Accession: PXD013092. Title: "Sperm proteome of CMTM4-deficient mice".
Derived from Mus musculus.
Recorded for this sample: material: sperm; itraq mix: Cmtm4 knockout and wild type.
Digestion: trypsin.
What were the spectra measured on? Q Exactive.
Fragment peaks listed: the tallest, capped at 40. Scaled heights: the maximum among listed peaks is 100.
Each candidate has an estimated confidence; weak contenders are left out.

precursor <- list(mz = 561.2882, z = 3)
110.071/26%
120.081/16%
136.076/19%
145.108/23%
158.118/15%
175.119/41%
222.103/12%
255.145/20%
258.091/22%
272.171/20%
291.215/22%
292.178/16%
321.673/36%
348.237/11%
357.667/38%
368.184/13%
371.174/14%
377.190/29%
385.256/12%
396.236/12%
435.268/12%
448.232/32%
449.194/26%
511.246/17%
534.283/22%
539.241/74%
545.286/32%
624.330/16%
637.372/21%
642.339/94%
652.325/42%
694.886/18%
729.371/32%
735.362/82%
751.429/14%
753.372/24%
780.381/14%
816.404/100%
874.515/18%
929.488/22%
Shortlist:
  (+144.10)-FSC(+57.02)LTISSPC(+57.02)LPR (prob. 99%)
Formula: C70[13C]3H120N19[15N]O21S2
Calculated monoisotopic mass: 1680.8449 Da
Error: -1.3 ppm
Cleavage: one end was not made by the enzyme
Marked peaks:
- F immonium, 120.081
- cleaved tag, 145.108
- y1, 175.119
- y2-NH3, 255.145
- internal PC(+57.02), 258.091
- y2, 272.171
- b1, 292.178
- y5²⁺, 321.673
- internal PC(+57.02)L, 371.174
- y3, 385.256
- a3, 511.246
- b3, 539.241
- y4, 545.286
- a4, 624.330
- y5, 642.339
- b4, 652.325
- y6, 729.371
- b5-H2O, 735.362
- b5, 753.372
- y7, 816.404
- y8, 929.488